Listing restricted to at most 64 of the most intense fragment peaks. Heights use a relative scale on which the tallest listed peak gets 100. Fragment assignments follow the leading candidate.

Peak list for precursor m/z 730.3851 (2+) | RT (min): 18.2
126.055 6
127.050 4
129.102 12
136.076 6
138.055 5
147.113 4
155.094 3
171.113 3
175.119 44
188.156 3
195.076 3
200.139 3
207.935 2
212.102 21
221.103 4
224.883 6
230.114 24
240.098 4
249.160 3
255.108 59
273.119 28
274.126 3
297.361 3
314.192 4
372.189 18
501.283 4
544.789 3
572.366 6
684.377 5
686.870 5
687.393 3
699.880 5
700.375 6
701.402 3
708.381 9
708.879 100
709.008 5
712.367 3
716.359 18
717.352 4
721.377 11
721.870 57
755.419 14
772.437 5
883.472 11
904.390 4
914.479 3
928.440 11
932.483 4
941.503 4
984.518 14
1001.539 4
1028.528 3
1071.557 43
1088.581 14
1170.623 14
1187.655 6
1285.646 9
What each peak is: [(175.119, "y1 +R"), (572.366, "y4 +QLR"), (701.402, "y5 +E"), (772.437, "y6 +A"), (1001.539, "y8 +TQ"), (501.283, "y8++"), (1088.581, "y9 +S"), (544.789, "y9++"), (1187.655, "y10 +V"), (273.119, "b2 +(carb)-TQ"), (372.189, "b3 +V"), (1285.646, "b11"), (314.192, "y2-NH3"), (684.377, "y5-NH3"), (755.419, "y6-NH3"), (883.472, "y7-NH3"), (984.518, "y8-NH3"), (1071.557, "y9-NH3"), (1170.623, "y10-NH3"), (255.108, "b2-H2O"), (721.377, "prec-H2O++"), (721.870, "prec-NH3++"), (212.102, "int(TQ-H2O)"), (230.114, "int(TQ)")]
Peptide call: (carb)-TQVSTQAEQLRR [probable]
Modified residues: carbamylation on the N-terminus; Molecular formula: C58H102N22O22; Theoretical neutral mass: 1458.7539 Da; Error: +1.2 ppm; Share of listed intensity explained: 62%; Bonds covered: 7 of 11; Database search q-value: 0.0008; From protein: Apolipoprotein A-IV (APOA4, P06727); Taxon: Homo sapiens; Precursor neutral mass: 1458.756 Da; Order not shown by the fragments: T1-Q2, T5-Q6, Q9-R11

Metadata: Biological source: Homo sapiens. Conditions of this sample: material: serum; clinical group: HLA-conferred type 1 diabetes risk. The digest was prepared with trypsin. Tandem mass spectra were obtained on Q Exactive HF by means of HCD fragmentation.